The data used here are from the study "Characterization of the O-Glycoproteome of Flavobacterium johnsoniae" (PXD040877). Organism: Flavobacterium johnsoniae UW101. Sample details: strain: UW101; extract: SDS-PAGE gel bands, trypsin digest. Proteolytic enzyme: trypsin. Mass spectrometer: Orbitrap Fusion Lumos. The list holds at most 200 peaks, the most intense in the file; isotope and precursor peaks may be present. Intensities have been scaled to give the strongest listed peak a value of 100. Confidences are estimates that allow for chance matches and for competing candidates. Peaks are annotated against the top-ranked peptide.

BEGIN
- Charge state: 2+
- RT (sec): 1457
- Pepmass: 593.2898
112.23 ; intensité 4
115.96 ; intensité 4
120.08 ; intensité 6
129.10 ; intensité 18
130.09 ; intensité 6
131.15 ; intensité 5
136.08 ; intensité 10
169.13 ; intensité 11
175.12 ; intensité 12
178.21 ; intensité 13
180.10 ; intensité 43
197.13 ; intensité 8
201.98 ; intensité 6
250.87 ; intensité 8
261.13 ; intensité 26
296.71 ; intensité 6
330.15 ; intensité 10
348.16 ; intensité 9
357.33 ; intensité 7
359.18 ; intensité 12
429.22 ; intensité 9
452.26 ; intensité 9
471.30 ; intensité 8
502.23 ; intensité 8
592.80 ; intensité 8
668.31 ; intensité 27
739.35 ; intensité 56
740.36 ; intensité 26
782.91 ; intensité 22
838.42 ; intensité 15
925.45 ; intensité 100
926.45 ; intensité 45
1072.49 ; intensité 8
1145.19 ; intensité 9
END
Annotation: 175.12 [y1], 668.31 [y5], 739.35 [y6], 838.42 [y7], 925.45 [y8], 1072.49 [y9], 261.13 [b2], 348.16 [b3], 359.18 [y2-H2O], 197.13 [b2-CH4SO], 330.15 [b3-H2O], 429.22 [b4-H2O], 136.08 [Imm-Y], 740.36 [y6+i], 926.45 [y8+i]
Best candidate: IM[Oxidation]SVAGAYW[Oxidation]R (more likely than not)
Precursor neutral mass: 1184.565 Da